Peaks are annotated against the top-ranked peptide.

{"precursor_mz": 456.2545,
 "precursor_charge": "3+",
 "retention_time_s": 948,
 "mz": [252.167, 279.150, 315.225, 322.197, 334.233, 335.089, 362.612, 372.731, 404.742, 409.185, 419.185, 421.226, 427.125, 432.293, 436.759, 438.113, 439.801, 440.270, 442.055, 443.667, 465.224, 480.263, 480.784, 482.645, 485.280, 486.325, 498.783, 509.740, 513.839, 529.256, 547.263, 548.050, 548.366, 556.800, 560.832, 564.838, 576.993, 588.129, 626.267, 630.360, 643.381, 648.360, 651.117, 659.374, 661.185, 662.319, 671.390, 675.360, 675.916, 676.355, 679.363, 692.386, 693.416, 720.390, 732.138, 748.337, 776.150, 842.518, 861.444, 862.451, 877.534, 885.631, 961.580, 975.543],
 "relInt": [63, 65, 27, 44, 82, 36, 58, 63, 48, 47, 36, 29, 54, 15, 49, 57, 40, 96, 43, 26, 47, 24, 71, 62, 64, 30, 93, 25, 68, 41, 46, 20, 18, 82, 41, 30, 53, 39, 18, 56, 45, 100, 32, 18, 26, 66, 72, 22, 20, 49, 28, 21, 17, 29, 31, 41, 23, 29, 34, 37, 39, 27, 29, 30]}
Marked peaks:
419.185 → y4
547.263 → y5 +K
675.360 → y6 +K
861.444 → y7 +W
648.360 → y11++
692.386 → b6
529.256 → y5-H2O
862.451 → y7 13C
Top hit: AALHLWKKPSTD
Confidence: 90%
PTMs: none
Calculated mass: 1365.7405 Da
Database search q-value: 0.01
Protein match: Tetratricopeptide repeat protein 39B (Ttc39b, Q8BYY4)
Protein positions: 606-617
Protein's organism: Mus musculus
Observed mass: 1365.742 Da

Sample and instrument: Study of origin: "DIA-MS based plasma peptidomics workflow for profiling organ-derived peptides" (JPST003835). Origin (species): Mus musculus. Conditions of this sample: material: liver; extract: endogenous peptide extract. Note that the peptides were measured with no protease digestion. Analysis was carried out on timsTOF HT.